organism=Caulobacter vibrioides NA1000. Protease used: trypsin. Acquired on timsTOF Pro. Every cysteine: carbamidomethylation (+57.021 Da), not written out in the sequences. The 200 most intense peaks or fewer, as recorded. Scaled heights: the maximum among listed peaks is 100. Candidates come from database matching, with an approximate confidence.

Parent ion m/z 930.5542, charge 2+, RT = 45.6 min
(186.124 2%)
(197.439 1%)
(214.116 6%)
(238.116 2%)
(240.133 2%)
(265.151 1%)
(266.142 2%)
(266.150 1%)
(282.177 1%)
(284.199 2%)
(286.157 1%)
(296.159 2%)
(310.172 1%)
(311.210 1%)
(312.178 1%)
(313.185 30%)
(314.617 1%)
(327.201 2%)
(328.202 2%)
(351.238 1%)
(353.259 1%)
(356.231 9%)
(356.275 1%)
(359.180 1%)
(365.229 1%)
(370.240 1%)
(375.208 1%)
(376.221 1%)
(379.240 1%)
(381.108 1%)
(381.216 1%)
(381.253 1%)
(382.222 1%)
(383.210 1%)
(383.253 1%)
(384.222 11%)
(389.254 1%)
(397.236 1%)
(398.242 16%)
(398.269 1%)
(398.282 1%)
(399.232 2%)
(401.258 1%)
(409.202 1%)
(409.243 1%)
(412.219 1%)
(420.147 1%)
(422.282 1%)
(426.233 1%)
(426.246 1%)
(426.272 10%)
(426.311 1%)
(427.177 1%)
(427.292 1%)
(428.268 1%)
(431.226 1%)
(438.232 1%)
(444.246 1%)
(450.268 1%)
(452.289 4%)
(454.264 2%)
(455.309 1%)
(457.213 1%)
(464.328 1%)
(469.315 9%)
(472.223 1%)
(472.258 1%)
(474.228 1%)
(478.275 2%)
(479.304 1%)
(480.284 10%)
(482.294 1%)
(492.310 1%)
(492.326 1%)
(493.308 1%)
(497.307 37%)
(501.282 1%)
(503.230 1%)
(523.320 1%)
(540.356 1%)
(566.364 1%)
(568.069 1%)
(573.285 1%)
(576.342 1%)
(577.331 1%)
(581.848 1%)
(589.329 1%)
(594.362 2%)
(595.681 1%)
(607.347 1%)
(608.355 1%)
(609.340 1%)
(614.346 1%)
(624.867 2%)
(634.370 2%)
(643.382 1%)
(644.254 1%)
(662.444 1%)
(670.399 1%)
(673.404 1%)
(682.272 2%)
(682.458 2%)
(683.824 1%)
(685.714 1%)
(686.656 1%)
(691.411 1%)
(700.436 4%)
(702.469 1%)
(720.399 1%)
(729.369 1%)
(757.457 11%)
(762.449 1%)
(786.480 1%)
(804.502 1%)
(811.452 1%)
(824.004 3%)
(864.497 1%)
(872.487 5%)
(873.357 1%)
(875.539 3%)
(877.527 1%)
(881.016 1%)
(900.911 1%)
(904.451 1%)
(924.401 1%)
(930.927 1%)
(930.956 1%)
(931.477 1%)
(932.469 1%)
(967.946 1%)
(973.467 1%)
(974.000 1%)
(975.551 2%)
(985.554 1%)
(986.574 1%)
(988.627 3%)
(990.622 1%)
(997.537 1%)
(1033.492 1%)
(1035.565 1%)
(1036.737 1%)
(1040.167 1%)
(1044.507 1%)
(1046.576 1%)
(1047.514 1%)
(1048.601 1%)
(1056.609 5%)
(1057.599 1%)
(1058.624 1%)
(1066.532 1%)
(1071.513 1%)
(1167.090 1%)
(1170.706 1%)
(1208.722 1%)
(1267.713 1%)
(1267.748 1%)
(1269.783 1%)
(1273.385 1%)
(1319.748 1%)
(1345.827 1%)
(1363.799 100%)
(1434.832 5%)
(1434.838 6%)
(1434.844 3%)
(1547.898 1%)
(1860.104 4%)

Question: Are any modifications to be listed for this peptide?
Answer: No modification to report.

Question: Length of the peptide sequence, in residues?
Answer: 18 residues.

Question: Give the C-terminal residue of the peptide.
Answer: Arginine, symbol R.

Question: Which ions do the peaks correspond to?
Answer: 389.254 is y3 +TIR; 700.436 is y6 +PTL; 757.457 is y7 +G; 872.487 is y8 +D; 985.554 is y9 +L; 1056.609 is y10 +A; 1363.799 is y13 +PPL; 1434.832 is y14 +A; 1547.898 is y15 +I; 824.004 is y16 2+ +V; 881.016 is y17 2+ +N; 214.116 is b2 +VN; 313.185 is b3 +V; 426.272 is b4 +I; 497.307 is b5 +A; 594.362 is b6 +P; 691.411 is b7 +P; 804.502 is b8 +L; 875.539 is b9 +A; 988.627 is b10 +L; 624.867 is y12-H2O 2+; 296.159 is b3-NH3; 409.243 is b4-NH3; 479.304 is b5-H2O; 480.284 is b5-NH3; 576.342 is b6-H2O; 577.331 is b6-NH3; 673.404 is b7-H2O; 786.480 is b8-H2O; 186.124 is a2; 469.315 is a5; 566.364 is a6; 1860.104 is parent; 266.150 is int APP; 284.199 is int VIA; 327.201 is int NVI; 398.242 is int NVIA; 607.347 is int PPLALD; 608.355 is int PPLALD isotope

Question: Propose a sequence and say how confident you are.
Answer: VNVIAPPLALDGPTLTIR (prob. 0.99)